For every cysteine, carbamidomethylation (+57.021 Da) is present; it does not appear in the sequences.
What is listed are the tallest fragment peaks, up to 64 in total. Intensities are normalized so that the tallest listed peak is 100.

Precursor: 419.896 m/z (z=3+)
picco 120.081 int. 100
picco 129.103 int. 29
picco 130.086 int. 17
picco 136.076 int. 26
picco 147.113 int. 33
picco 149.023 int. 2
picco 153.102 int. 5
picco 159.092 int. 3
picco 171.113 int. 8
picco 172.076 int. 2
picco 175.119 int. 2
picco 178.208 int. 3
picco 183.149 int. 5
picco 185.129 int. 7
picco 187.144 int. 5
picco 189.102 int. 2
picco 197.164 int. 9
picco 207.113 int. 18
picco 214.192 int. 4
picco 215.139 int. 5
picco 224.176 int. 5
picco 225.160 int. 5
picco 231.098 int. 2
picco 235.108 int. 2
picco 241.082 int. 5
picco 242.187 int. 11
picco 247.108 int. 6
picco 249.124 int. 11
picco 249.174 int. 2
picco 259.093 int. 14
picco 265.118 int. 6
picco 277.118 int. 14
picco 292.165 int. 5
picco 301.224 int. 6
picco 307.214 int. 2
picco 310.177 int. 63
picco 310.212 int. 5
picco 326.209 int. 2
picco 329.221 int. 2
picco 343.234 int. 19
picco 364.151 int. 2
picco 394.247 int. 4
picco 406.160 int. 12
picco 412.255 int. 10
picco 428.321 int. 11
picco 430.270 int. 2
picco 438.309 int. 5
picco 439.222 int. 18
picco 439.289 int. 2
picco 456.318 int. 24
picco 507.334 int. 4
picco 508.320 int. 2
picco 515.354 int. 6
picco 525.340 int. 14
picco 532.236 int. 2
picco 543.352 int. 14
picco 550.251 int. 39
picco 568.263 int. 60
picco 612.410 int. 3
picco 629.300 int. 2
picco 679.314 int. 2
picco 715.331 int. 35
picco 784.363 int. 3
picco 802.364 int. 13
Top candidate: KLTLSFEEYK (prob. 99%)
Modified residues: none | Calculated monoisotopic mass: 1256.6653 Da | Cleavages seen: 8 of 9 | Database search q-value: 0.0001 | Precursor neutral mass: 1256.666 Da | Order not shown by the fragments: K1-L2
Explained peaks: [(120.08, "imm. F"), (129.10, "y1-H2O"), (130.09, "y1-NH3"), (136.08, "imm. Y"), (147.11, "y1"), (187.14, "internal-LT-CO"), (207.11, "internal-SF-CO"), (214.19, "a2"), (215.14, "internal-LT"), (224.18, "b2-H2O"), (225.16, "b2-NH3"), (231.10, "internal-EE-CO"), (235.11, "internal-SF"), (241.08, "internal-EE-H2O"), (242.19, "b2"), (249.12, "internal-FE-CO"), (259.09, "internal-EE"), (277.12, "internal-FE"), (292.17, "y2-H2O"), (310.18, "y2"), (326.21, "b3-NH3"), (343.23, "b3"), (364.15, "internal-SFE"), (406.16, "internal-FEE"), (428.32, "a4"), (438.31, "b4-H2O"), (439.22, "y3"), (439.29, "b4-NH3"), (456.32, "b4"), (515.35, "a5"), (525.34, "b5-H2O"), (543.35, "b5"), (550.25, "y4-H2O"), (568.26, "y4"), (715.33, "y5"), (802.36, "y6")]

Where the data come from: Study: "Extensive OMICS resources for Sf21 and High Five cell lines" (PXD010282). Species in the dataset: Spodoptera frugiperda and Trichoplusia ni. Protein digestion was performed with trypsin. These are deconvoluted peaks, so an ion of higher charge, the precursor included, can appear at its 1+ m/z.